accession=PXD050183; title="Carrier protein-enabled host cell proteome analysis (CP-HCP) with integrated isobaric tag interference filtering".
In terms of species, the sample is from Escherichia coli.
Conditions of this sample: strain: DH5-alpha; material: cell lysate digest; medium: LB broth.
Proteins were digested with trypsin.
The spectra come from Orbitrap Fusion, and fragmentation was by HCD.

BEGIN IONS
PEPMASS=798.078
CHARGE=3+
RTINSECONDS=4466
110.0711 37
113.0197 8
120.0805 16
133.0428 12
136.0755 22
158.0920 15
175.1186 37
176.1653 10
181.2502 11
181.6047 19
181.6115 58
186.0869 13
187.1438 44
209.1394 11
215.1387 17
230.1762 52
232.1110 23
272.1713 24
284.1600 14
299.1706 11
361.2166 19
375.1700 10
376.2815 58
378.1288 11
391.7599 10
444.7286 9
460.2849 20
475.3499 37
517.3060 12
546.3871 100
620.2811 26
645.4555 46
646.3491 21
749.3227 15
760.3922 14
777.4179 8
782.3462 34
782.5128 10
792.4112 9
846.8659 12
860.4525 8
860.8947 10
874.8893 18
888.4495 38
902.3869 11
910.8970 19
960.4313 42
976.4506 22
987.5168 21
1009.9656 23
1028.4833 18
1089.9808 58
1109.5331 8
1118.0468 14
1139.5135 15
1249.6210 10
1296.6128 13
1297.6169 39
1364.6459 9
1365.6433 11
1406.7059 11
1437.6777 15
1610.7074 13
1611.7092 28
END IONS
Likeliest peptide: (+229.16)-MVGENQVFDDMDHVAVK(+229.16) (confidence 0.99)
Monoisotopic mass: 2391.1968 Da
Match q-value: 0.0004
Protein match: 4-deoxy-L-threo-5-hexosulose-uronate ketol-isomerase (kduI, Q8X6I8)
Neutral mass: 2391.212 Da
Order taken from the database: F8-D9, M11-D12
Peak labels:
110.0711,imm H
120.0805,imm F
361.2166,b1+
376.2815,y1+
391.7599,y5++
460.2849,b2+
475.3499,y2+
517.3060,b3+
546.3871,y3+
645.4555,y4+
646.3491,b4+
760.3922,b5+
782.5128,y5+
792.4112,parent-NH3+++
860.4525,a6+
888.4495,b6+
987.5168,b7+
1249.6210,b9+
1364.6459,b10+
1365.6433,b10+ iso1
1610.7074,b12+